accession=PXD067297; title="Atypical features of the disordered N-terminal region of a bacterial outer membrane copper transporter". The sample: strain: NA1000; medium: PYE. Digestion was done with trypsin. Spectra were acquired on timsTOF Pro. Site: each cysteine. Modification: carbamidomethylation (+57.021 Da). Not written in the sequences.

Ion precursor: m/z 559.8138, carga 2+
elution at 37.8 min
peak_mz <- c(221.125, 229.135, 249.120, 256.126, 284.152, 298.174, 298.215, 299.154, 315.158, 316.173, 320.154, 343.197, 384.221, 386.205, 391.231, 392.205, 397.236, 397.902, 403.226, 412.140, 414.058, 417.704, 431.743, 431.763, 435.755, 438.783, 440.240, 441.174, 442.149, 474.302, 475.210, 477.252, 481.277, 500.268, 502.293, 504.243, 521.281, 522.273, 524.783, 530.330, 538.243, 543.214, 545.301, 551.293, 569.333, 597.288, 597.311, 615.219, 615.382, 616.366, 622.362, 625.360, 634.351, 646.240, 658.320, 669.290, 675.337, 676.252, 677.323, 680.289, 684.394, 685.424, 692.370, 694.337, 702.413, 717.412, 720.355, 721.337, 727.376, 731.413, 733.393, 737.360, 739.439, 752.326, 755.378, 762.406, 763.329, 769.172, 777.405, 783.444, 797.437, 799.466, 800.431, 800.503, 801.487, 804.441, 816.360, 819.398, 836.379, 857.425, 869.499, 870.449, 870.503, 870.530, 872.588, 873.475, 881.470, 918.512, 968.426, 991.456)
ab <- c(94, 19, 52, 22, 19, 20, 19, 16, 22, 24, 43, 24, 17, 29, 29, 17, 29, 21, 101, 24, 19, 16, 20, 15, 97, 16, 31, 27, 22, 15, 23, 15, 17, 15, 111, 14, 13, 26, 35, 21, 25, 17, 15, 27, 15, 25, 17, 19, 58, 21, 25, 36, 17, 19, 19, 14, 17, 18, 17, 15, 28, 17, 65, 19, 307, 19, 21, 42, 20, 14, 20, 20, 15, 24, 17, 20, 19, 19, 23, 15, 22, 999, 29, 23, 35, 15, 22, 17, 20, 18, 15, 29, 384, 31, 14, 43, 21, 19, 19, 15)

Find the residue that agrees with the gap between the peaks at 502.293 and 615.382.
Taking the difference yields 113.089, in agreement with leucine or isoleucine (L/I), residue mass 113.084.

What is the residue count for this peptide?
10 residues in total.

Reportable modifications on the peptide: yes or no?
Nope.

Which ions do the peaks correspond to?
y3 403.226
y4 502.293
y5 615.382
y6 702.413
y7 799.466
y8 870.503
y8 2+ 435.755
b2 249.120
b3 320.154
b5 504.243
y3-NH3 386.205
y6-H2O 684.394
y6-NH3 2+ 343.197
y7-H2O 2+ 391.231
a2 221.125
precursor-NH3 2+ 551.293
int APS 256.126
int PSL 298.174

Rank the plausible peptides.
TFAPSLVIDR (prob. 99%)